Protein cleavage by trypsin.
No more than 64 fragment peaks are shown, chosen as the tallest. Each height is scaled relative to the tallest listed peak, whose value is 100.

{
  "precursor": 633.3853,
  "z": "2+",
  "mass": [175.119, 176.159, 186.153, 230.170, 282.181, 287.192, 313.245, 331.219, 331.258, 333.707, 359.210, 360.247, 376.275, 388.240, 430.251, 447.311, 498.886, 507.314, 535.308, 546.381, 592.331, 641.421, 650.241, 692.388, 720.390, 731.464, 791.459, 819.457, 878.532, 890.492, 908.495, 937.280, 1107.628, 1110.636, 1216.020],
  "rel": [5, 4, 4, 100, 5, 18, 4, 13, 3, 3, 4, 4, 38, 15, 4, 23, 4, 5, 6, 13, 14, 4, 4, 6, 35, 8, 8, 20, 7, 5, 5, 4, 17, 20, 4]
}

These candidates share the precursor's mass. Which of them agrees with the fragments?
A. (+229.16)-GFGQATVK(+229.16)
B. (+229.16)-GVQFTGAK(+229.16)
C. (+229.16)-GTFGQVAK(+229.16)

C; (+229.16)-GTFGQVAK(+229.16). Looking at matched b and y ions, we get 4 for A, 5 for B and 12 for C.

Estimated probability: 0.99
Annotated peaks:
ion	m/z
y1	376.275
y2	447.311
y3	546.381
y5	731.464
y6	878.532
b1	287.192
b2	388.240
b3	535.308
b4	592.331
b5	720.390
b6	819.457
b7	890.492
a2	360.247
a3	507.314
a6	791.459
cleaved tag	230.170